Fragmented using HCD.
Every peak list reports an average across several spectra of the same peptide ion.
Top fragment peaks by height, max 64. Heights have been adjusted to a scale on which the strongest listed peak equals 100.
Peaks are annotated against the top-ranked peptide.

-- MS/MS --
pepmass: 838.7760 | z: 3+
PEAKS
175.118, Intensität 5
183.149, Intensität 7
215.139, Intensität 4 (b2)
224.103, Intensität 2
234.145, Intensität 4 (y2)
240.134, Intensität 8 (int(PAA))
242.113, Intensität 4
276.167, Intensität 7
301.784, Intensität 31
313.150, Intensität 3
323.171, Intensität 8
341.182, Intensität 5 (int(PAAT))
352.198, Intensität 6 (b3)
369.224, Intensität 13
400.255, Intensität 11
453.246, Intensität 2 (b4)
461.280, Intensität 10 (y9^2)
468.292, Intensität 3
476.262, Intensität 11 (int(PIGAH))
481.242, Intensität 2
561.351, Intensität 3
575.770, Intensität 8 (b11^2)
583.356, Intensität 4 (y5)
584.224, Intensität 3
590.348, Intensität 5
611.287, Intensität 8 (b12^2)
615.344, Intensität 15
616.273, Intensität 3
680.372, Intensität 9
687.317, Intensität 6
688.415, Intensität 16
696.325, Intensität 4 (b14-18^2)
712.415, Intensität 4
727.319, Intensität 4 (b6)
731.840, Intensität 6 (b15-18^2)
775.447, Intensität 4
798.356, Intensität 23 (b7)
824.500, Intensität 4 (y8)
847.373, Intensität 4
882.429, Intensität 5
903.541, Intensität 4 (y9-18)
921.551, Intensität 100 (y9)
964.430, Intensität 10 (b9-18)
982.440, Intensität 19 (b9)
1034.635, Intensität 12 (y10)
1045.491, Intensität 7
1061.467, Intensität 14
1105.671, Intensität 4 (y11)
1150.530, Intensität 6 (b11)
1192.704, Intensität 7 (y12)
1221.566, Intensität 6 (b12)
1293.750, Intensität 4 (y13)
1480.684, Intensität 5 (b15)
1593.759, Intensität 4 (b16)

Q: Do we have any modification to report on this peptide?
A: Yes. To be listed: carbamidomethylation on C5.

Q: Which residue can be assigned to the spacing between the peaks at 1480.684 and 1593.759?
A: It works out to 113.075, which fits leucine or isoleucine (L/I) (residue mass 113.084).

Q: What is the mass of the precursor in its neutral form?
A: By the relation M = (m/z − 1.00728) × 3, M is 2513.306 Da.

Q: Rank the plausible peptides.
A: TIHTC(cam)NAPSPAATSAIPIGAHIVSK
Confidence: 99%

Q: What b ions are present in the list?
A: b2, b3, b4, b6, b7, b9, b11, b12, b15 and b16.

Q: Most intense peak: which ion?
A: m/z 921.551 is y9: the last 9 residues (PIGAHIVSK), charge 1+.

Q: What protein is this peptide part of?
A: L-2-hydroxyglutarate dehydrogenase (lhgD, P37339), residues 368 to 392.